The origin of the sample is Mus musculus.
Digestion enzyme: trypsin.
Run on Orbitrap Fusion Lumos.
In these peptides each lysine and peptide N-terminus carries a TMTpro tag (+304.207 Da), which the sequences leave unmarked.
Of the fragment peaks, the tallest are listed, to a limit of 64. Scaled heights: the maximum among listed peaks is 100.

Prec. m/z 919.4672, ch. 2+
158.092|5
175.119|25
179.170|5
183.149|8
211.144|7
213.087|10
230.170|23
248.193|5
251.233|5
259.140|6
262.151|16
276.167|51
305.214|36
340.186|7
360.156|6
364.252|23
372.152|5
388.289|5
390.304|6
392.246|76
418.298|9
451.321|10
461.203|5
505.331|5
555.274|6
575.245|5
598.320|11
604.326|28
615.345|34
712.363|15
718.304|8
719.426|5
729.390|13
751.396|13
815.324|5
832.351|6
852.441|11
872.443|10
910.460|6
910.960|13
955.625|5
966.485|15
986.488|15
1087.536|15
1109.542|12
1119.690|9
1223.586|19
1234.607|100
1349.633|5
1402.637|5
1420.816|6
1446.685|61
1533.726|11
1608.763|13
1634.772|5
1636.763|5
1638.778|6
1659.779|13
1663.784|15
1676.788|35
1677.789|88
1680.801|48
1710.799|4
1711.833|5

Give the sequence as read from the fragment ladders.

Precursor m/z = 919.4672, charge = 2+, neutral mass = 1836.920 Da.

y series, read from the C-terminus, starting from water plus a proton (19.018):
y1 175.119: +156.101 = R
y2 276.167: +101.048 = T
y? 615.345: +339.178 = a stretch of undetermined residues
y? 729.390: +114.045 = N
y? 872.443: +143.053 = E(+14.02)
y? 986.488: +114.045 = N
y? 1087.536: +101.048 = T
y? 1234.607: +147.071 = F
y? 1349.633: +115.026 = D
y? 1446.685: +97.052 = P
From the end of the y ladder to the whole peptide (MH+): 391.24 = S with the terminal +304.21

b ladder, starting at 1.007 for a proton, read from the N-terminus:
b1 392.246: +391.239 = S with the terminal +304.21
b3 604.326: +212.080 = possibly D + P (order not shown)
b4 751.396: +147.070 = F
b5 852.441: +101.045 = T
b6 966.485: +114.044 = N
b7 1109.542: +143.057 = E(+14.02)
b8 1223.586: +114.044 = N

Result: SPDFTNE[+14.0157]N[gap 339.178]TR, incomplete where a mass is shown.

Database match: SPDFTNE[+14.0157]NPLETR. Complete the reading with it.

339.178 Da is PLE, whose residues add up to 339.179.
Calculated mass 1836.918 Da; observed 1836.920 Da.

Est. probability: 0.90
Peak labels: 175.119 y1; 276.167 y2; 615.345 y5; 729.390 y6; 872.443 y7; 986.488 y8; 1087.536 y9; 1234.607 y10; 1349.633 y11; 1446.685 y12; 392.246 b1; 604.326 b3; 751.396 b4; 852.441 b5; 966.485 b6; 1109.542 b7; 1223.586 b8; 158.092 y1-NH3; 259.140 y2-NH3; 598.320 y5-NH3; 712.363 y6-NH3; 364.252 a1; 910.460 precursor-H2O^2+; 910.960 precursor-NH3^2+; 183.149 int. PL-CO; 211.144 int. PL; 213.087 int. PD; 340.186 int. PLE; 360.156 int. PDF; 372.152 int. NE[+14.0157]N; 461.203 int. PDFT; 575.245 int. PDFTN; 718.304 int. PDFTNE[+14.0157]; 305.214 intact tag